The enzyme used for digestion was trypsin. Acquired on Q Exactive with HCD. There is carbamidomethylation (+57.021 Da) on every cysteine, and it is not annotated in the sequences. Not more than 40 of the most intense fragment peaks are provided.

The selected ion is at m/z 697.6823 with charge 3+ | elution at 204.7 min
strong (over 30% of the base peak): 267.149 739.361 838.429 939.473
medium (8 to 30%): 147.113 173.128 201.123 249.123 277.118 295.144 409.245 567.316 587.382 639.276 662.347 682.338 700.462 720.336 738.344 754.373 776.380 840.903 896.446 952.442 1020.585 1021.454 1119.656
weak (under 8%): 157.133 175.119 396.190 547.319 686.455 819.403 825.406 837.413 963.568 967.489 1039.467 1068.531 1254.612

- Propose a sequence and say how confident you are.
  FFTAGDVVDSITVGDGTYVK, 0.99

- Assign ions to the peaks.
  147.113 is y1; 409.245 is y3; 567.316 is y5; 682.338 is y6; 739.361 is y7; 838.429 is y8; 939.473 is y9; 1254.612 is y12; 295.144 is b2; 396.190 is b3; 639.276 is b6; 738.344 is b7; 837.413 is b8; 952.442 is b9; 1039.467 is b10; 720.336 is b7-H2O; 819.403 is b8-H2O; 1021.454 is b10-H2O; 267.149 is a2; 173.128 is int(SI-CO); 201.123 is int(SI); 249.123 is int(FT)

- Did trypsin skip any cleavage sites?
  None were missed.

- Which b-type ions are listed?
  b2, b3, b6, b7, b8, b9 and b10.

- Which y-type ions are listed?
  y1, y3, y5, y6, y7, y8, y9 and y12.

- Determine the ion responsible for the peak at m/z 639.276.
  The signal at m/z 639.276 is annotated b6: the first 6 residues (FFTAGD), charge 1+.